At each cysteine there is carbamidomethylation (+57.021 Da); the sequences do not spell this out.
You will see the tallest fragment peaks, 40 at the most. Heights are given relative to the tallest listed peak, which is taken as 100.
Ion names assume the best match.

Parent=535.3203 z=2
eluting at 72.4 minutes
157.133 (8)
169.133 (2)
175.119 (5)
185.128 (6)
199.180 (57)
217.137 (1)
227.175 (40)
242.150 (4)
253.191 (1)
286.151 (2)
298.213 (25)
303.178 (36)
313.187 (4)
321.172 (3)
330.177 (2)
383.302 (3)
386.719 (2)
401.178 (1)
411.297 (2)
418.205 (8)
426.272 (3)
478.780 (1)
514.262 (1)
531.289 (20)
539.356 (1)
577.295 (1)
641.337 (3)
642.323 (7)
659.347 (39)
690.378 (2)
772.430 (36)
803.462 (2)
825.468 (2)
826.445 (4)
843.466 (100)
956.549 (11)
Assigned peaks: {"843.466": "y7", "199.180": "a2", "227.175": "b2", "659.347": "y5", "772.430": "y6", "303.178": "y2", "298.213": "b3", "531.289": "y4", "956.549": "y8", "418.205": "y3", "157.133": "int(LA-CO)", "642.323": "y5-NH3", "185.128": "int(LA)", "175.119": "y1", "826.445": "y7-NH3", "313.187": "int(ALQ)", "242.150": "int(LQ)", "641.337": "y5-H2O", "426.272": "int(LALQ)", "321.172": "y5-H2O++", "383.302": "a4", "386.719": "y6++", "286.151": "y2-NH3", "330.177": "y5++", "411.297": "b4", "401.178": "y3-NH3", "539.356": "b5", "478.780": "y8++", "514.262": "y4-NH3"}
Assignment: LLALQLDQR, probability 99%
Modified residues: none
Chemical formula: C47H84N14O14
Theoretical neutral mass: 1068.6291 Da
Share of listed intensity explained: 98%
Backbone bonds with an ion: 8 of 8
Protein: Retinol dehydrogenase 5 (RDH5, Q92781)
Location: 43-51
Organism: Homo sapiens
Order not fixed by the main ion series: none

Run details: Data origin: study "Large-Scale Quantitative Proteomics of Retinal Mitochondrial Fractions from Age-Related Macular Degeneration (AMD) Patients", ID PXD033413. Sample origin: Homo sapiens. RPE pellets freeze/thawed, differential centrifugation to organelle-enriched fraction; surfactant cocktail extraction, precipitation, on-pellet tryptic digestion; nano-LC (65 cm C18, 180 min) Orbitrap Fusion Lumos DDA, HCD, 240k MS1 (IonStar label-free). Experimental condition: material: retinal pigment epithelium, organelle-enriched fraction; clinical group: early AMD (Minnesota Grading System stage 2). Proteins were digested with trypsin. The mass spectrometer was Orbitrap Fusion Lumos.